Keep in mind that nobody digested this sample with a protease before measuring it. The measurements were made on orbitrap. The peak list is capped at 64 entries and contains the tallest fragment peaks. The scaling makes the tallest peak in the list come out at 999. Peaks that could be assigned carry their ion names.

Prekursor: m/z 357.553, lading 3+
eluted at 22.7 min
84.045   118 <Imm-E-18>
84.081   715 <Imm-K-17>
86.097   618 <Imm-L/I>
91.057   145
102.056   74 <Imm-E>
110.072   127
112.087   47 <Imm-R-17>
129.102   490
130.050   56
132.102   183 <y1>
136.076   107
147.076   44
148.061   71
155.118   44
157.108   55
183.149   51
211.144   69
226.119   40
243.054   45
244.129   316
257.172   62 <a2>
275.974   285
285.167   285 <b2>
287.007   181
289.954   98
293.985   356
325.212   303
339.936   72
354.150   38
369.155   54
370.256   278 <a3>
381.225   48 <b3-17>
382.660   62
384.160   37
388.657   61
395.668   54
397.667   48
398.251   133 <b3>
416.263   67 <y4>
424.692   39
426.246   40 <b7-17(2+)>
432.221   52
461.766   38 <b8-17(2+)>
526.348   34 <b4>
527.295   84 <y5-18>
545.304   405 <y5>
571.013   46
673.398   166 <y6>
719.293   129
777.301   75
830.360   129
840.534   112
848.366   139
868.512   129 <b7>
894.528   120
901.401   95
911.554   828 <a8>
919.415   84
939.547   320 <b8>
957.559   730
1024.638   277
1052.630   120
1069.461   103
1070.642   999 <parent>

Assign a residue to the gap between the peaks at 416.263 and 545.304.
The match is glutamate (E): gap 129.041, residue mass 129.043.

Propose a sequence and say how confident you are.
RQIKERGAL, 99%

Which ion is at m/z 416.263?
The signal at m/z 416.263 is annotated y4: the last 4 residues (RGAL), charge 1+.

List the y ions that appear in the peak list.
y1, y4, y5 and y6.

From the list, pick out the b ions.
b2, b3, b4, b7 and b8.

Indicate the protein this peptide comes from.
WD and tetratricopeptide repeats protein 1 (WDTC1, Q8N5D0), residues 13 to 21.